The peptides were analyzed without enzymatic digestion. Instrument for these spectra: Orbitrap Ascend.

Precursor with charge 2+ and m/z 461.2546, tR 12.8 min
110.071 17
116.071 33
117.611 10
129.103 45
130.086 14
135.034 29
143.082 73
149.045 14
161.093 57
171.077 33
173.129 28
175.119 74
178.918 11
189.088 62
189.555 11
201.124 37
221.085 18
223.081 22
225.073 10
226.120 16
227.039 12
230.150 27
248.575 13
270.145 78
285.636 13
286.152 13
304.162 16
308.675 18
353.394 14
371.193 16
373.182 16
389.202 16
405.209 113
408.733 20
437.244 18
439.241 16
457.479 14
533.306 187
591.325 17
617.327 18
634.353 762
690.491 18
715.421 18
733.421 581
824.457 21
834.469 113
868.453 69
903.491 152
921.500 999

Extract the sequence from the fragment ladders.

The neutral mass of the precursor (m/z 461.2546, 2+) is 920.495 Da.

The y ions, taken from the C-terminus, build up from water plus a proton (19.018):
y1 175.119: +156.101 = R
y2 304.162: +129.043 = E
y3 405.209: +101.047 = T
y4 533.306: +128.097 = K
y5 634.353: +101.047 = T
y6 733.421: +99.068 = V
y7 834.469: +101.048 = T
MH+ minus the last y ion: 87.03 = S

Start at 1.007 (a proton) and follow the b series from the N-terminus:
b2 189.088: +188.081 = a mass that would fit G + M, or S + T
b4 389.202: +200.114 = a mass that would fit L/I + S, or T + V

The matched peptide is STVTKTER, calculated mass 920.493 Da.

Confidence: 99%
Interpreted peaks:
y1: 175.119
y2: 304.162
y3: 405.209
y4: 533.306
y5: 634.353
y6: 733.421
y7: 834.469
b2: 189.088
b4: 389.202
y2-H2O: 286.152
y5-NH3: 617.327
y5-H2O++: 308.675
y7-H2O++: 408.733
b2-H2O: 171.077
b3-H2O: 270.145
b4-H2O: 371.193
a2: 161.093
parent: 921.500
int. TV-CO: 173.129
int. TV: 201.124
int. TK: 230.150